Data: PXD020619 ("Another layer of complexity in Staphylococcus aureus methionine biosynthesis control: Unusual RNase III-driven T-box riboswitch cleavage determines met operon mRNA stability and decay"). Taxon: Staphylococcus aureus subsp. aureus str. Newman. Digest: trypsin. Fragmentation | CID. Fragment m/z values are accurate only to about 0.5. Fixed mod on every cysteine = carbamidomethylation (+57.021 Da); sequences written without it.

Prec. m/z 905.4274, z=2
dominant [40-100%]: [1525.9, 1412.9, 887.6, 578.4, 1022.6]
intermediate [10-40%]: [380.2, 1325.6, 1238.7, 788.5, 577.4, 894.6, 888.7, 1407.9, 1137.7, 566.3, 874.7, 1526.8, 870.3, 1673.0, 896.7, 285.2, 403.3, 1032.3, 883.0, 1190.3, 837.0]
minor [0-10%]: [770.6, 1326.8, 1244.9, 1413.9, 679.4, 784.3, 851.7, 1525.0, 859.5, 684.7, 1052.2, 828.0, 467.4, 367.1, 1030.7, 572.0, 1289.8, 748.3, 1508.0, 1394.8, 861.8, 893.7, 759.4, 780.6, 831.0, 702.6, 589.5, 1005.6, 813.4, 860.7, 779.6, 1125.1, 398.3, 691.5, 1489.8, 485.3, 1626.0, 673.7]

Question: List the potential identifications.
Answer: HFLSSTDQNTLYSMR(+10) (confidence 99%)

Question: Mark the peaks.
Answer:
- 403.3: y3
- 566.3: y4
- 780.6: y6
- 894.6: y7
- 1022.6: y8
- 1137.7: y9
- 1238.7: y10
- 1325.6: y11
- 1412.9: y12
- 1525.9: y13
- 1673.0: y14
- 837.0: y14++
- 285.2: b2
- 398.3: b3
- 485.3: b4
- 673.7: b6
- 788.5: b7
- 1030.7: b9
- 1244.9: b11
- 1407.9: b12
- 1626.0: b14
- 1005.6: y8-NH3
- 1394.8: y12-H2O
- 1508.0: y13-H2O
- 828.0: y14-H2O++
- 380.2: b3-H2O
- 467.4: b4-H2O
- 770.6: b7-H2O
- 896.7: precursor-H2O++
- 1326.8: y11 M+1
- 1413.9: y12 M+1
- 1526.8: y13 M+1

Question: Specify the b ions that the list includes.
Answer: b2, b3, b4, b6, b7, b9, b11, b12 and b14.